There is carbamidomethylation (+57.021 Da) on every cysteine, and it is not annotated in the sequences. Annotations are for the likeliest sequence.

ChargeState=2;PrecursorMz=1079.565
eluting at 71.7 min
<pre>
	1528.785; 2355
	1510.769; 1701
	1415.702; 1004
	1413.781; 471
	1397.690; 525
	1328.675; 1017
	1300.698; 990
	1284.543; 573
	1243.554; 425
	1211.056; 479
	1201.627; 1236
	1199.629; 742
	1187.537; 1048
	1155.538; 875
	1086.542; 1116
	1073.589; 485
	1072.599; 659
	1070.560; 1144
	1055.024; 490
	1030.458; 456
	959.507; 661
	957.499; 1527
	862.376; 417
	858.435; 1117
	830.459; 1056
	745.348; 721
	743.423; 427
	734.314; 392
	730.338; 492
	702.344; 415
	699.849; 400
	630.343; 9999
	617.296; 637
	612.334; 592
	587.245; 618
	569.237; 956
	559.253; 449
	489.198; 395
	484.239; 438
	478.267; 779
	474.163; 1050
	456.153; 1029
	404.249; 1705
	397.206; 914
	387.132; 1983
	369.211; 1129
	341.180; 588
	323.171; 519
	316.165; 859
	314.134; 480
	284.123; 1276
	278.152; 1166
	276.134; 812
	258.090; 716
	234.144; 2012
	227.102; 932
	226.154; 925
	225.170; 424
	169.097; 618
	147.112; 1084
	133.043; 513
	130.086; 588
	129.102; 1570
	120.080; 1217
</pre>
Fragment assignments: 120.08 -> imm F | 129.10 -> y1-H2O | 130.09 -> y1-NH3 | 147.11 -> y1 | 226.15 -> b2 | 227.10 -> internal PE | 234.14 -> y2 | 284.12 -> internal PEG | 323.17 -> b3-H2O | 341.18 -> b3 | 397.21 -> internal IPEG | 404.25 -> y4 | 484.24 -> internal PEGIS | 489.20 -> internal PDFE | 612.33 -> y6-H2O | 617.30 -> b5 | 630.34 -> y6 | 730.34 -> internal PDFEQL | 743.42 -> y7 | 745.35 -> b6 | 830.46 -> y8 | 858.44 -> b7 | 957.50 -> b8 | 959.51 -> y9 | 1070.56 -> precursor-H2O^2 | 1086.54 -> b9 | 1199.63 -> b10 | 1201.63 -> y11 | 1300.70 -> y12 | 1328.68 -> b11 | 1397.69 -> b12-H2O | 1413.78 -> y13 | 1415.70 -> b12 | 1510.77 -> b13-H2O | 1528.79 -> b13
Top hit: KPDFEQLVELESIPEGISK (very high, 99%)
Molecular formula: C97H156N22O33
Intensity explained: 68%
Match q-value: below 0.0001
Neutral mass: 2157.115 Da
Residues whose order the peaks leave open: K1-P2, F4-E5, P14-E15, G16-I17

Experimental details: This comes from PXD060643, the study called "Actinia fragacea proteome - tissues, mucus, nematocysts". The sample under study is from Actinia fragacea. Recorded for this sample: material: nematocysts; extract: SDT buffer protein extract, trypsin digest. The peptides come from proteins digested with trypsin. MS instrument: Q Exactive HF.